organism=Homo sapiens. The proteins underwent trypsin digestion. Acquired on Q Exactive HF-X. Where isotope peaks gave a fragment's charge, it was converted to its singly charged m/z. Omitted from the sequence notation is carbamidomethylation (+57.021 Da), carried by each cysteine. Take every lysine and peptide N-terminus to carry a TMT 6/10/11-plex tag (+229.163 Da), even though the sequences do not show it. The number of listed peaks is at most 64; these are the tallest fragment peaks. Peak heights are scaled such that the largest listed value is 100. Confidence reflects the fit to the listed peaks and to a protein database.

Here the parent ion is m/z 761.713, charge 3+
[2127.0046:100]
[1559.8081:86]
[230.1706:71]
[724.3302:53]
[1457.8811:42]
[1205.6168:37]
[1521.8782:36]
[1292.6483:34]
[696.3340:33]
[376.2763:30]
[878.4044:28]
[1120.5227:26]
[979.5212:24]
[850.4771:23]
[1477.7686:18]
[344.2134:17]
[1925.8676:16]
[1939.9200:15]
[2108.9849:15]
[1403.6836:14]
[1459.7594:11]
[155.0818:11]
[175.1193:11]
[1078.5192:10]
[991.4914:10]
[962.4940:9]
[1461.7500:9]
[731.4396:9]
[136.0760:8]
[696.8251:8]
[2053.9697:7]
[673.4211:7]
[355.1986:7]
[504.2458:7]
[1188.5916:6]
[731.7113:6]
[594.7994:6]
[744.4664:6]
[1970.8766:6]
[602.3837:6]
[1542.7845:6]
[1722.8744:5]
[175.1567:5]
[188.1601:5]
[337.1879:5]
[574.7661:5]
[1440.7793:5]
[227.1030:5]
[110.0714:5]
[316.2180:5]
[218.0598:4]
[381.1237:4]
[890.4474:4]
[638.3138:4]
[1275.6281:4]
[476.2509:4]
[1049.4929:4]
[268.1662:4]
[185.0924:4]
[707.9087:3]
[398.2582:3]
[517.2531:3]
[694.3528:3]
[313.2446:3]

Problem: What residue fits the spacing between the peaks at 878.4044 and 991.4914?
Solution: The residue matching the gap of 113.0870 is leucine or isoleucine (L/I), residue mass 113.0841.

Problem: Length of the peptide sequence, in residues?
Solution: Peptide length = 16 residues.

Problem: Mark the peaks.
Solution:
y1 +K: 376.2763
y5: 850.4771
y6 +E: 979.5212
y8 +PE: 1205.6168
y9 +S: 1292.6483
y12 +PGI: 1559.8081
y13 +Y: 1722.8744
y14 2+ +G: 890.4474
y15 +C: 1939.9200
b1 +N: 344.2134
b2 +C: 504.2458
b4 +GY: 724.3302
b6 +PG: 878.4044
b7 +I: 991.4914
b8 +S: 1078.5192
y3-NH3: 602.3837
y4-NH3: 673.4211
y6-NH3: 962.4940
y8-NH3: 1188.5916
y8-NH3 2+: 594.7994
y9-NH3: 1275.6281
y9-NH3 2+: 638.3138
y12-NH3: 1542.7845
a1: 316.2180
a2: 476.2509
a4: 696.3340
internal PG: 155.0818
internal SP: 185.0924
internal CG: 218.0598
internal PE: 227.1030
internal PGI: 268.1662
internal PGIS: 355.1986
internal CGY: 381.1237
imm Y: 136.0760
intact tag: 230.1706

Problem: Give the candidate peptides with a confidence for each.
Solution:
* NCGYPGISPEECASRK - 99%

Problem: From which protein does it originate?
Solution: Trefoil factor 2 (TFF2, Q03403), residues 90 to 105.

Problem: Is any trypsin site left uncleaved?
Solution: Yes: after R15 (1 in all).

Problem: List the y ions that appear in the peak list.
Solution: y1, y5, y6, y8, y9, y12, y13, y14 and y15.